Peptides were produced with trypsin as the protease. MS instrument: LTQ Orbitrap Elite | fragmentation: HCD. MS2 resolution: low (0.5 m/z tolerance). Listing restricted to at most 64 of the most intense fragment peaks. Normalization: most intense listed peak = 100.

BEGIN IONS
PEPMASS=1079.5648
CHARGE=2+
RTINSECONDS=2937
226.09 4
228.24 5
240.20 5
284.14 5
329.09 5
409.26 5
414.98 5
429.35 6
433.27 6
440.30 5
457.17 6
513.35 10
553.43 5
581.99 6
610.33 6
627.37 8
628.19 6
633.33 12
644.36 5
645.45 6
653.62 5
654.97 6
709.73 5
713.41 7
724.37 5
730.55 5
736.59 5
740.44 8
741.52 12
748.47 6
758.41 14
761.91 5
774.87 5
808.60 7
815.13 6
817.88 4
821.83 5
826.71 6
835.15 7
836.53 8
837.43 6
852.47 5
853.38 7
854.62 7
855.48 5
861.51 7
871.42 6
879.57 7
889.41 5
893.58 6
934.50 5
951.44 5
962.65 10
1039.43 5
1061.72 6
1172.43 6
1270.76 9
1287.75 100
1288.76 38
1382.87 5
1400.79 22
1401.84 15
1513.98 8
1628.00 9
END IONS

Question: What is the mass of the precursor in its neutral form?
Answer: 2157.115 Da; that is (m/z − 1.00728) times 2.

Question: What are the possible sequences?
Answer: ATEQTNLLPEVTIDSLNATK (prob. 0.99)

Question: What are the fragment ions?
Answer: 433.27: y4+, 633.33: y6+, 748.47: y7+, 861.51: y8+, 962.65: y9+, 1061.72: y10+, 1287.75: y12+, 644.36: y12++, 1400.79: y13+, 1513.98: y14+, 1628.00: y15+, 645.45: b6+, 758.41: b7+, 871.42: b8+, 1270.76: y12-NH3+, 284.14: b3-H2O+, 513.35: b5-H2O+, 627.37: b6-H2O+, 740.44: b7-H2O+, 741.52: b7-NH3+, 951.44: b9-NH3+, 1288.76: y12+ iso1, 1401.84: y13+ iso1

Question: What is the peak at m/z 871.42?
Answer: The peak at m/z 871.42 is the ion b8+, which here means the first 8 residues (ATEQTNLL), charge 1+.

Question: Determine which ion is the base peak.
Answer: It is y12+ at m/z 1287.75: the last 12 residues (PEVTIDSLNATK), charge 1+.

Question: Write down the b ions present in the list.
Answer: b6, b7 and b8.

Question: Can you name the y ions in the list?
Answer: y4, y6, y7, y8, y9, y10, y12, y13, y14 and y15.